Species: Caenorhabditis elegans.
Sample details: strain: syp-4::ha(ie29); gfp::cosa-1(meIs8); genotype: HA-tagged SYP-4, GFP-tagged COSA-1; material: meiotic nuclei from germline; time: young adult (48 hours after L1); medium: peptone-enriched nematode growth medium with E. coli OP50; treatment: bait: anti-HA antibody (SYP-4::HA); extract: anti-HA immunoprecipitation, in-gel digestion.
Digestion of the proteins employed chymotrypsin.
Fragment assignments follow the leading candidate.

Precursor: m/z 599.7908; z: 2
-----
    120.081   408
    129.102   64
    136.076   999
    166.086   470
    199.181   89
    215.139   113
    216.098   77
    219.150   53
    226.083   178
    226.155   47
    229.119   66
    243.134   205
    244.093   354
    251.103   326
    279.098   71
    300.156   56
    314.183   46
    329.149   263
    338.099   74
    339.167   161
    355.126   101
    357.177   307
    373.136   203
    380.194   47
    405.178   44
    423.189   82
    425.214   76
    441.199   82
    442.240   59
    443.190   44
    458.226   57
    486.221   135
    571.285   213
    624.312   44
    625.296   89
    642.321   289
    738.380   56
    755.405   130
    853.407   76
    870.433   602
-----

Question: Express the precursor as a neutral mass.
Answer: The neutral mass is 1197.567 Da, from (m/z − 1.00728) × 2.

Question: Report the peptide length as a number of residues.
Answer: The peptide is 10 residues long.

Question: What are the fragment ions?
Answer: 136.08: Y immonium, 870.43: b8, 166.09: y1, 120.08: F immonium, 251.10: internal DY-CO, 642.32: b6, 329.15: y2, 571.29: b5, 755.41: b7, 625.30: b6-NH3, 853.41: b8-NH3, 425.21: b4-NH3, 279.10: internal DY, 229.12: internal LD, 442.24: b4, 300.16: internal ALD, 738.38: b7-NH3, 314.18: b3, 624.31: b6-H2O, 443.19: internal NAQE

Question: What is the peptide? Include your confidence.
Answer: KNAQEALDYF
Estimated confidence: firm

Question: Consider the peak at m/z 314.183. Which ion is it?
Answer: The annotation at m/z 314.183 is b3, which stands for the first 3 residues (KNA), charge 1+.

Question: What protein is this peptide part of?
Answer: Uncharacterized protein R144.12 (R144.12, Q629J5), residues 126 to 135.